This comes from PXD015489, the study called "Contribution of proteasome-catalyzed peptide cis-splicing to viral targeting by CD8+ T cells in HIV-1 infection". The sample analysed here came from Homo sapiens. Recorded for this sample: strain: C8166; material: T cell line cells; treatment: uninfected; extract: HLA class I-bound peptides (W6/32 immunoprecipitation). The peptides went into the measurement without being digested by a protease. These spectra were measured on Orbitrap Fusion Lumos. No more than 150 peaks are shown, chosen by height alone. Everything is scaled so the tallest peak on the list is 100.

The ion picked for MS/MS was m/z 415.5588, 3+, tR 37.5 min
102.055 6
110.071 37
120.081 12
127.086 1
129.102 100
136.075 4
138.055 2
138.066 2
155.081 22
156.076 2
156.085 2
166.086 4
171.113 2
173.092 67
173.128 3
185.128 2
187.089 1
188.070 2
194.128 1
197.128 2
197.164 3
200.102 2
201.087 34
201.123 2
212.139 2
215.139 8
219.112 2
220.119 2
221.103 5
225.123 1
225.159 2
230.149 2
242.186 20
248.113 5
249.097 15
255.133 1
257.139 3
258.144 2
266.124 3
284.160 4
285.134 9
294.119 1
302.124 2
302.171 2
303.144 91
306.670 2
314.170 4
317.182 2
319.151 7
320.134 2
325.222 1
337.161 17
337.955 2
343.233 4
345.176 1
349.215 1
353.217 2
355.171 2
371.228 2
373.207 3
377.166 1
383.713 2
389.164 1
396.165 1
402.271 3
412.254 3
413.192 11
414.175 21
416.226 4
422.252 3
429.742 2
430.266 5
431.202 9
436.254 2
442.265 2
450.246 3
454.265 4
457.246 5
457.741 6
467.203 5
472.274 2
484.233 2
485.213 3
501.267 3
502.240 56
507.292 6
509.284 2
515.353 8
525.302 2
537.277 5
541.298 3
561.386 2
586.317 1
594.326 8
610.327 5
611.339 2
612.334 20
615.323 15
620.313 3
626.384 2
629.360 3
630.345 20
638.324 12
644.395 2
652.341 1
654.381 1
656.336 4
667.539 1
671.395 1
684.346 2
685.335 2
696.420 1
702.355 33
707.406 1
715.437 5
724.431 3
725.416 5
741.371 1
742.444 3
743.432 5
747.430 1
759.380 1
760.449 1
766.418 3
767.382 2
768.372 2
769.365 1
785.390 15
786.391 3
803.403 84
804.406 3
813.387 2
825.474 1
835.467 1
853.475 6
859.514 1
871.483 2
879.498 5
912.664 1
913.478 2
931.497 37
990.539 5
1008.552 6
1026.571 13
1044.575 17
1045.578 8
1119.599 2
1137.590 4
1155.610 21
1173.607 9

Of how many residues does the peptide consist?
The peptide has 11 residues.

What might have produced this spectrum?
AELKTSLAQHF
Estimated confidence: 0.99

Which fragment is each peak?
102.055 -> imm(E), 110.071 -> imm(H), 120.081 -> imm(F), 166.086 -> y1, 173.092 -> a2, 173.128 -> internal SL-CO, 185.128 -> internal LA, 200.102 -> internal AQ, 201.087 -> b2, 201.123 -> internal SL, 212.139 -> internal KT-H2O, 230.149 -> internal KT, 242.186 -> internal LK, 266.124 -> internal QH, 284.160 -> internal TSL-H2O, 285.134 -> y2-H2O, 302.171 -> internal TSL, 303.144 -> y2, 306.670 -> b6-H2O²⁺, 314.170 -> b3, 317.182 -> internal KTS, 325.222 -> internal LKT-H2O, 337.161 -> internal AQH, 343.233 -> internal LKT, 353.217 -> internal ELK-H2O, 371.228 -> internal ELK, 373.207 -> internal TSLA, 413.192 -> y3-H2O, 430.266 -> internal LKTS, 431.202 -> y3, 442.265 -> b4, 450.246 -> internal LAQH, 457.246 -> y8-H2O²⁺, 457.741 -> y8-NH3²⁺, 472.274 -> internal ELKT, 484.233 -> y4-H2O, 485.213 -> y4-NH3, 502.240 -> y4, 525.302 -> b5-H2O, 612.334 -> b6-H2O, 615.323 -> y5, 630.345 -> b6, 684.346 -> y6-H2O, 685.335 -> y6-NH3, 702.355 -> y6, 715.437 -> a7, 725.416 -> b7-H2O, 743.432 -> b7, 785.390 -> y7-H2O, 786.391 -> y7-H2O iso1, 803.403 -> y7, 804.406 -> y7 iso1, 931.497 -> y8, 1026.571 -> y9-H2O, 1044.575 -> y9, 1045.578 -> y9 iso1, 1155.610 -> y10-H2O

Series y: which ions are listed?
y1, y2, y3, y4, y5, y6, y7, y8 and y9.

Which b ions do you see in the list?
b2, b3, b4, b6 and b7.